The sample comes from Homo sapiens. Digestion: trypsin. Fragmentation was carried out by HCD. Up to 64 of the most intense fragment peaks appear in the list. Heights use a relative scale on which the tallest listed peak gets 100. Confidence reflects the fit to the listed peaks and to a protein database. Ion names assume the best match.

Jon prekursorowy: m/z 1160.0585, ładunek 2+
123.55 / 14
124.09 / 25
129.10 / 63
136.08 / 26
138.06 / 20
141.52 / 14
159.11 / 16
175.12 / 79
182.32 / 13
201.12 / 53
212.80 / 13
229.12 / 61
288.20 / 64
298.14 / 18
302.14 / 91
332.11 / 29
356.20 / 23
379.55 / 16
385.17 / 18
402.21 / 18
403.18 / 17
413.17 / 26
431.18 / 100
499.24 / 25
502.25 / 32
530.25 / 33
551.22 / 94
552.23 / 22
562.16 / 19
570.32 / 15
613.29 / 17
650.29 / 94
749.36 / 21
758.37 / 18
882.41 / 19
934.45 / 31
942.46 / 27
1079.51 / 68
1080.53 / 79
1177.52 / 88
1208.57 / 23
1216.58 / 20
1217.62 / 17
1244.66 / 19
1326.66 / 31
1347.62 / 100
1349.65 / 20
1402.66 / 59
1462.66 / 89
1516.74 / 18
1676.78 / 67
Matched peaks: 175.12 (y1), 201.12 (a2), 229.12 (b2), 298.14 (b3-H2O), 302.14 (int. SDV), 332.11 (int. ESD), 403.18 (a4), 413.17 (b4-H2O), 431.18 (b4), 502.25 (a5), 530.25 (b5), 551.22 (y4), 650.29 (y5), 749.36 (y6), 934.45 (y8), 1177.52 (y10), 1347.62 (y12), 1462.66 (y13), 1676.78 (y15)
Top hit: VESDVITLDGLNENAVVC(+57.02)SER
P(correct): 99%
Competing matches: -
Modifications: carbamidomethylation on C18; Calculated mass: 2318.1060 Da; Explained intensity: 57%; Backbone bonds with an ion: 12 of 20; Source protein: Centrosome-associated protein ALMS1 (ALMS1, Q8TCU4); Residues: 419-439; Organism: Homo sapiens; Precursor neutral mass: 2318.102 Da